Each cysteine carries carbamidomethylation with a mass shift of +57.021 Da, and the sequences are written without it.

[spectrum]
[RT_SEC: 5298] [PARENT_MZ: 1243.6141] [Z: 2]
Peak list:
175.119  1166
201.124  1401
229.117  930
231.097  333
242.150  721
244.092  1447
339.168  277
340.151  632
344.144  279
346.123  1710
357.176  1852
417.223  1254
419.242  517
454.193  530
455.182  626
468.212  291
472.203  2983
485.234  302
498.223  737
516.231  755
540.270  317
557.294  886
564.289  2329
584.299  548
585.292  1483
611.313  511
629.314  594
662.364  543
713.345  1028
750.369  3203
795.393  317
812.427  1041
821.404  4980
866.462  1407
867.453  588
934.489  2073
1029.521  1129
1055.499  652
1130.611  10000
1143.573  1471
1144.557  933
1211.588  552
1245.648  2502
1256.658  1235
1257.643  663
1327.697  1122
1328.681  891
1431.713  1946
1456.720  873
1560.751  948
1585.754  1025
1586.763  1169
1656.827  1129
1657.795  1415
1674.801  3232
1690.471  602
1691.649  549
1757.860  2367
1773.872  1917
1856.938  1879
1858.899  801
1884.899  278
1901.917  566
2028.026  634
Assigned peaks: 175.119 -> y1 +R, 417.223 -> y3 +NQ, 564.289 -> y4 +F, 750.369 -> y5 +W, 821.404 -> y6 +A, 934.489 -> y7 +I, 1130.611 -> y9 +PV, 1245.648 -> y10 +D, 1431.713 -> y11 +W, 1560.751 -> y12 +E, 1674.801 -> y13 +N, 1773.872 -> y14 +V, 1901.917 -> y15 +Q, 229.117 -> b2 +DL, 357.176 -> b3 +Q, 472.203 -> b4 +D, 585.292 -> b5 +L, 713.345 -> b6 +Q, 1055.499 -> b9 +VNE, 1884.899 -> y15-NH3, 339.168 -> b3-H2O, 340.151 -> b3-NH3, 454.193 -> b4-H2O, 455.182 -> b4-NH3, 795.393 -> b7-NH3, 201.124 -> a2, 557.294 -> a5, 242.150 -> int LQ, 244.092 -> int QD, 485.234 -> int QDLQ
Peptide: DLQDLQVNEWDPVIAWFNQR [secure, 99%]
Modifications: none
Elemental formula: C113H164N30O34
Calculated mass: 2485.2026 Da
Precursor error: +4.4 ppm
Intensity explained: 63%
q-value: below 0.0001
From protein: GM08665p (l(2)k14505, Q8T3M6)
Probably mixed in: TEDIGIVTAEEALNYGFSGVMLR (2+), giving 231.097 -> b2, 346.123 -> b3, 419.242 -> y3, 516.231 -> b5, 629.314 -> b6, 662.364 -> y6, 1029.521 -> y9, 1456.720 -> b14, 1757.860 -> y16

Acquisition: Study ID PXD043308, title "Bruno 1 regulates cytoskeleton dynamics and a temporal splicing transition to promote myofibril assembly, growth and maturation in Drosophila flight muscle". The sample under study is from Drosophila melanogaster. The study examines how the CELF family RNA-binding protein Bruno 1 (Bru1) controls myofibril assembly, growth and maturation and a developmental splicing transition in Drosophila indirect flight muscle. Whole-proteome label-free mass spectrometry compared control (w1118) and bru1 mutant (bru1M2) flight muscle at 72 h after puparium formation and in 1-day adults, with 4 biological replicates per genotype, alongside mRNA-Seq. The sample: material: flight muscle. The proteins were cleaved with trypsin. Tandem mass spectra were obtained on Q Exactive HF by means of HCD fragmentation.